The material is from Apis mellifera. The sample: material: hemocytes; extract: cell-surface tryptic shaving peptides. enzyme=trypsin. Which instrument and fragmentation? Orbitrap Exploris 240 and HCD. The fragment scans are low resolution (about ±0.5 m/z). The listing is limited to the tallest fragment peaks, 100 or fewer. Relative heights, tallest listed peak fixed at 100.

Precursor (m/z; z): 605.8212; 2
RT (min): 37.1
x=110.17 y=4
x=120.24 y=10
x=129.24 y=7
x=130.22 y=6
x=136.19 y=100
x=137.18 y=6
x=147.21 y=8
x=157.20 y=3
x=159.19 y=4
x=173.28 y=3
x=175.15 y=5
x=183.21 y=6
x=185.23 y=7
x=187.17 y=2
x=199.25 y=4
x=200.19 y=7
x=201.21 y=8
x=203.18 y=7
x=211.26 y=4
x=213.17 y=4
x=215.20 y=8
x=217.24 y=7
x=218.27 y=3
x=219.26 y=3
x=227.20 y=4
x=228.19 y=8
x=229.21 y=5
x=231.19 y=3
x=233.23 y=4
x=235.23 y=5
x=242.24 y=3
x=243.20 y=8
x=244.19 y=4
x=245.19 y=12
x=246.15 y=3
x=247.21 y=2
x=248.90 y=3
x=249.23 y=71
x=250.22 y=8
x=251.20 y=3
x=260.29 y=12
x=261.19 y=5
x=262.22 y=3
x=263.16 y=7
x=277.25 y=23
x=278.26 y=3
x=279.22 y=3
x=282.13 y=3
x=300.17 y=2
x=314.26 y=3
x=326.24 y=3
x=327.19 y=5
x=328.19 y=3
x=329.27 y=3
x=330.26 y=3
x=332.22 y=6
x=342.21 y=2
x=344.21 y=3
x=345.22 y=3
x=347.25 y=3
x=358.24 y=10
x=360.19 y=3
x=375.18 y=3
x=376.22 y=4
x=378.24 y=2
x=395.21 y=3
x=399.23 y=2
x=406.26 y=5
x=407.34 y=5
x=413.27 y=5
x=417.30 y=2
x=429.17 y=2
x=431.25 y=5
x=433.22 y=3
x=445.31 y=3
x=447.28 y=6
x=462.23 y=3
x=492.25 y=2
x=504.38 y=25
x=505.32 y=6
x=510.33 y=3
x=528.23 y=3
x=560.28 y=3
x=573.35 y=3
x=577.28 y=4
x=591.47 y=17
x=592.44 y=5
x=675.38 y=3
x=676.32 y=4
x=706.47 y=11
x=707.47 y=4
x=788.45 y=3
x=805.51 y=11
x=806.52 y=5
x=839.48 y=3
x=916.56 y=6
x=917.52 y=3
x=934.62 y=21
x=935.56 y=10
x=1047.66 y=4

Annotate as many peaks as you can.
y1 +K at 147.21, y2 +L at 260.29, y3 +F at 407.34, y4 +P at 504.38, y5 +S at 591.47, y6 +D at 706.47, y7 +V at 805.51, y8 +E at 934.62, y9 +L at 1047.66, b2 +YL at 277.25, b3 +E at 406.26, y2-H2O at 242.24, y2-NH3 at 243.20, y8-H2O at 916.56, a2 at 249.23, a3 at 378.24, imm F at 120.24, y5 13C at 592.44, y7 13C at 806.52, y8 13C at 935.56

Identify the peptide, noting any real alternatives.
YLEVDSPFLK
Est. probability: 0.99

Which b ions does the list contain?
b2 and b3.

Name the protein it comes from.
carnitine O-palmitoyltransferase (LOC550695, A0A7M7KYL4), residues 685 to 694.